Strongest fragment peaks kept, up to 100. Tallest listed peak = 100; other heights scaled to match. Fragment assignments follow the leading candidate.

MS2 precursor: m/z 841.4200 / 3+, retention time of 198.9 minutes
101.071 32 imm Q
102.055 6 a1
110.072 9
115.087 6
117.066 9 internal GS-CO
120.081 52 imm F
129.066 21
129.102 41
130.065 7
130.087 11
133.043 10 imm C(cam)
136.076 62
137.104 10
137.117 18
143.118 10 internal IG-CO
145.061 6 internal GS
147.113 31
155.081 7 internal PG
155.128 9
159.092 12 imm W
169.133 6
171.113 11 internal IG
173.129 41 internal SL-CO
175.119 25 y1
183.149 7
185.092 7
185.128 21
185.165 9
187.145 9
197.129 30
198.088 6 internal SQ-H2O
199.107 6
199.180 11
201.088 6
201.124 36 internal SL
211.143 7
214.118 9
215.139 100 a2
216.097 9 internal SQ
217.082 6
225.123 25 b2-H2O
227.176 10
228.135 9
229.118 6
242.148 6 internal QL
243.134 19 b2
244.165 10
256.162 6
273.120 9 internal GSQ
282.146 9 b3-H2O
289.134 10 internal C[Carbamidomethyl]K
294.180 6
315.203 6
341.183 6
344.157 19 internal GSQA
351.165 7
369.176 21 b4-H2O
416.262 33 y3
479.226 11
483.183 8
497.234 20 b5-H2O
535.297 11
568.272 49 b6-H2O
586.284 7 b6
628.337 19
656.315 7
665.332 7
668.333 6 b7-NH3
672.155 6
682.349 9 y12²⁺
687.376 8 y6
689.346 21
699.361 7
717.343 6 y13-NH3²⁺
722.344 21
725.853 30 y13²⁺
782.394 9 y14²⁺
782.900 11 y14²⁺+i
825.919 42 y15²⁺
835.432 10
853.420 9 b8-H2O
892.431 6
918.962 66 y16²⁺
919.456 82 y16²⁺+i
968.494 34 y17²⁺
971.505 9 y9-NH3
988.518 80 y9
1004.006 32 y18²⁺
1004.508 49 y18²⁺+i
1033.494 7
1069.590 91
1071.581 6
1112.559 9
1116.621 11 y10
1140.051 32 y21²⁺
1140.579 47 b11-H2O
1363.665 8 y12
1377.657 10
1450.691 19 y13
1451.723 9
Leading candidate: EIGSQAVWSLSSC[Carbamidomethyl]KPGFGVDQLR via the M+1 peak
Est. probability: 0.90
PTMs: carbamidomethylation on C13
Elemental formula: C110H173N31O35S
Calculated monoisotopic mass: 2520.2431 Da
Backbone bonds with an ion: 13 of 22
Source protein: Anaphase-promoting complex subunit 10 (ANAPC10, Q9UM13)
Protein's organism: Homo sapiens

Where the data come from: Sample species: Homo sapiens. Recorded for this sample: material: formalin-fixed paraffin-embedded tumor tissue; clinical group: diffuse large B-cell lymphoma; mixed: patient tumor and super-SILAC cell line standard; extract: tryptic peptides, strong anion exchange fractionation. Digestion was done with trypsin. Fragmentation used: HCD.